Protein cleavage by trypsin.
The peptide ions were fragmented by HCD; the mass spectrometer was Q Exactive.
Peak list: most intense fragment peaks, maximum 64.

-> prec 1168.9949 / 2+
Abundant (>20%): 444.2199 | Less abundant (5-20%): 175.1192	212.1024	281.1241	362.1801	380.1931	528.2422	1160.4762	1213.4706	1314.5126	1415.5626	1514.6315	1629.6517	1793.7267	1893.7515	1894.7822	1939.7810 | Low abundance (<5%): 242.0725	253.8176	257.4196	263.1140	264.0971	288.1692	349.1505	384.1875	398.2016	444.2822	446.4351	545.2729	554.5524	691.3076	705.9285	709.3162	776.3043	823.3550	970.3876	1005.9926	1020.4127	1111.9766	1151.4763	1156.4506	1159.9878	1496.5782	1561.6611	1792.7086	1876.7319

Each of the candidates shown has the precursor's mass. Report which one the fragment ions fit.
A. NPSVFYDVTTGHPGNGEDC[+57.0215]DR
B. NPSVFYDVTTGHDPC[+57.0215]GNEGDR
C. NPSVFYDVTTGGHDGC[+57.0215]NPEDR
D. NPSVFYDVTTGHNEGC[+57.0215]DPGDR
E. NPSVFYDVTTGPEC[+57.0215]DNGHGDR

Candidate D. b and y ions with a match: 15 for A, 15 for B, 15 for C, 18 for D and 15 for E.

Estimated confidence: near certain, 99%
Labelled peaks:
y1	175.1192
b2	212.1024
b3-H2O	281.1241
b4-H2O	380.1931
b4	398.2016
y4	444.2199
b5-NH3	528.2422
b5	545.2729
b6-NH3	691.3076
int(PSVFYD)	709.3162
y7	776.3043
b7	823.3550
y17 2+	970.3876
y20 2+	1111.9766
y10	1156.4506
precursor-H2O 2+	1159.9878
precursor-NH3 2+	1160.4762
y11	1213.4706
y12	1314.5126
y13	1415.5626
y14	1514.6315
y15	1629.6517
y16	1792.7086
b17-NH3	1876.7319
b17	1893.7515
y17	1939.7810